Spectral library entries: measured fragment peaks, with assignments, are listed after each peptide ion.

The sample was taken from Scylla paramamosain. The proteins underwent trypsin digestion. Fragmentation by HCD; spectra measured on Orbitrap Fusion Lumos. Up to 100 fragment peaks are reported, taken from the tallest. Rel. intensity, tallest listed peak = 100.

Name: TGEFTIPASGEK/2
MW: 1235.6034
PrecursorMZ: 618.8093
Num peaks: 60
101.071 1
101.107 1 imm(K)
102.055 3 imm(E)
110.071 10
116.071 1
120.081 15 imm(F)
127.087 3
129.102 17 y1-18
130.086 5 y1-17
131.082 1 a2
136.076 6
147.113 18 y1
158.092 2
159.076 4 b2
169.097 1
173.129 2
175.119 6
178.302 4
182.081 1
183.149 3
185.092 1
185.165 1
187.071 2
187.144 1
201.123 1
209.128 2
211.144 3
213.087 1
225.098 1
226.155 17
227.139 2
231.113 2
233.165 32
235.119 1
244.166 100
249.123 2
251.150 1
253.093 1
256.129 1
261.160 35
270.109 1 b3-18
272.171 2
288.119 3 b3
288.203 2
303.178 1
357.250 9
358.253 10
369.226 1
375.249 1
414.198 1
420.209 3 y4
442.193 2
471.337 1
491.245 1 y5
570.287 1 y6-18
588.298 14 y6
701.383 2 y7
725.365 1
802.432 2 y8
949.502 1 y9
Reliability: 99%

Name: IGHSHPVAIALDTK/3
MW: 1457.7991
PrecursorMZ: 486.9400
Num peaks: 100
102.055 7
110.071 70 imm(H)
112.087 7
115.087 6
116.071 6 y2-17(2+)
120.081 100
127.087 25
129.102 61 y1-18
130.086 25 y1-17
136.076 31
145.061 8
147.113 31 y1
157.134 16
158.092 12
169.134 31
171.113 7 b2
173.128 9
175.119 78
177.102 8
178.305 6
183.113 8
185.128 16
193.061 9
195.088 13
197.103 7
197.128 13
200.139 9
201.123 7
205.064 7
205.097 12
207.113 8
212.103 7
213.087 6
225.098 18
226.119 13
230.150 12 y2-18
235.119 6
248.161 50 y2
256.166 11 internal AIA
265.646 13 y5-17(2+)
268.166 15 internal PVA
271.108 19
272.172 13
276.101 7
282.120 9 internal GHS
294.156 16
299.103 13
300.155 9 internal ALD
308.172 7 b3
314.136 8
315.161 12 b6(2+)
322.103 19
343.672 6
350.698 28
352.133 9
352.672 8
356.124 21
363.188 13 y3
364.696 9 b7(2+)
370.172 18
381.182 8
381.250 6 internal PVAI
387.199 46
391.184 6
395.204 7 b4
400.214 20 b8(2+)
401.168 7
412.231 7
419.178 13 internal GHSH
426.702 9
427.203 10
428.261 8
452.286 7 internal PVAIA
457.172 11
470.236 10
472.940 10
476.271 11 y4
485.167 27
504.268 14 a5
514.252 11 b5-18
527.330 8
532.263 25 b5
547.309 21 y5
550.262 27
567.288 14
583.295 11
621.299 50
631.284 8
659.383 7
660.393 8 y6
686.337 7
704.336 14
714.357 9
731.429 22 y7
755.343 15
761.357 39
799.420 14 b8
825.353 8
852.395 17
927.552 12 y9
Reliability: 99%